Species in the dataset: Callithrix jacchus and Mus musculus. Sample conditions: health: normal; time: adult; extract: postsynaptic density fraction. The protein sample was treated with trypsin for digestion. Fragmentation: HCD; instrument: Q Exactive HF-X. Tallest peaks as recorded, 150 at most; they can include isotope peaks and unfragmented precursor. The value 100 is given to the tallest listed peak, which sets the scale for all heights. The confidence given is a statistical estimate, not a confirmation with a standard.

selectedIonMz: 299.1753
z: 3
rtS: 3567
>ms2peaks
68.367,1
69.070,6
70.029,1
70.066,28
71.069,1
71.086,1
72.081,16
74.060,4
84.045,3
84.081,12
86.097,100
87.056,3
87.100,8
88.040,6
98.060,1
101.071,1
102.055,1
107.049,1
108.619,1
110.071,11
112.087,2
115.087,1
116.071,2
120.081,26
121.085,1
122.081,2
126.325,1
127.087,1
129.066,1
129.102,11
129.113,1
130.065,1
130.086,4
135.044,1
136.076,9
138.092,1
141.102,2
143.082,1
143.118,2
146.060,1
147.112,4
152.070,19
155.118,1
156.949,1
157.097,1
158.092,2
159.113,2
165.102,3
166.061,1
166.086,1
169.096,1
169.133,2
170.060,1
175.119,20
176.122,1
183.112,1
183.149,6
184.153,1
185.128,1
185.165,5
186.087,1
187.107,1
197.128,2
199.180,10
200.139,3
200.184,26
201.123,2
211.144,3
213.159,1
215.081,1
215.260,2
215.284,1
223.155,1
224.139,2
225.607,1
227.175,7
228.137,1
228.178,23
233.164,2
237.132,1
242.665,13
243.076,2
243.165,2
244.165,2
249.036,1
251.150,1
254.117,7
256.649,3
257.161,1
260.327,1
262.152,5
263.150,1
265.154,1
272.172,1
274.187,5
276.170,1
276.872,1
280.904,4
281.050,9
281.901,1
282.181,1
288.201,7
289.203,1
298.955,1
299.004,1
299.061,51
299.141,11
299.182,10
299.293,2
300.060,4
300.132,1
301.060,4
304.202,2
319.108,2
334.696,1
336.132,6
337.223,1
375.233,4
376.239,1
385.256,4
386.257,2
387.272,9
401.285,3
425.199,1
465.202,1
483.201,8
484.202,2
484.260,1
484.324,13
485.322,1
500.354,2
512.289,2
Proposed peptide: NLGVHISR, 95%
Modifications: none
Molecular formula: C38H66N14O11
Calculated mass: 894.5035 Da
Precursor mass error: +0.6 ppm
Matched intensity: 28%
Precursor neutral mass: 894.504 Da
Order not shown by the fragments: N1-L2, G3-V4
Annotation:
72.08 → imm. V
86.10 → imm. L/I
87.06 → a1+
87.10 → imm. L/I isotope
110.07 → imm. H
112.09 → imm. R-NH3
129.11 → imm. R
158.09 → y1-NH3+
175.12 → y1+
176.12 → y1+ isotope
200.14 → a2+
228.14 → b2+
256.65 → y4++
257.16 → a3+
262.15 → y2+
334.70 → y6++
375.23 → y3+
376.24 → y3+ isotope
512.29 → y4+